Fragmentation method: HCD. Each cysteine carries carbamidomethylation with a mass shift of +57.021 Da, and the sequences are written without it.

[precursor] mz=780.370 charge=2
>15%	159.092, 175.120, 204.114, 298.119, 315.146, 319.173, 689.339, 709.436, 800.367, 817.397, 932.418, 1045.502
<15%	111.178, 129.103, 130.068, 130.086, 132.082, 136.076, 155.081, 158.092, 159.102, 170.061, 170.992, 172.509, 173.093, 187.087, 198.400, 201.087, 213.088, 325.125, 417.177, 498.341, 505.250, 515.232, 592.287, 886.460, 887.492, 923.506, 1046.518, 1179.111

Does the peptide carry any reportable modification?
None to report.

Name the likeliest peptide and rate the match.
AEWQLDQPSWSGR (very strong, 99%)

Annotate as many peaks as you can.
689.339: y6 | 159.092: immonium W | 817.397: y7 | 1045.502: y9 | 932.418: y8 | 315.146: int. WQ | 319.173: y3 | 175.120: y1 | 800.367: y7-17 | 515.232: b4 | 201.087: b2 | 592.287: y5 | 505.250: y4 | 173.093: a2 | 158.092: y1-17

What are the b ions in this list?
b2 and b4.